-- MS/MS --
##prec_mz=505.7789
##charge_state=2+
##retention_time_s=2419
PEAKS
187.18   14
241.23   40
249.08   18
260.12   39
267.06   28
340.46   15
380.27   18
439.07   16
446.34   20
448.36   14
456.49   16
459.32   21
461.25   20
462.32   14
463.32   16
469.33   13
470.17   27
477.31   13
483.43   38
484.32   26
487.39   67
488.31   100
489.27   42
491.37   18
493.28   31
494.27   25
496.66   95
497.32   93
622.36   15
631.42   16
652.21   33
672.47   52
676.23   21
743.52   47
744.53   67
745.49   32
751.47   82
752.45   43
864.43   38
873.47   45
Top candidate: HEILEEIK (99%)
Calculated monoisotopic mass: 1009.5444 Da
Explained intensity: 41%
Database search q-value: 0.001
Observed mass: 1009.543 Da
Order not shown by the fragments: none
Interpreted peaks: b2-H2O = 249.08 | y2 = 260.12 | b2 = 267.06 | b3 = 380.27 | b4 = 493.28 | precursor-H2O(2+) = 496.66 | b5 = 622.36 | y5 = 631.42 | y6 = 744.53 | y6 13C = 745.49 | b6 = 751.47 | b6 13C = 752.45 | b7 = 864.43 | y7 = 873.47

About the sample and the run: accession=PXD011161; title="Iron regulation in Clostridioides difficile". Source species: Clostridioides difficile 050-P50-2011. Enzyme used for proteolysis: trypsin. Spectra from LTQ Orbitrap Elite, fragmentation method CID. The fragment scans are low resolution (about ±0.5 m/z).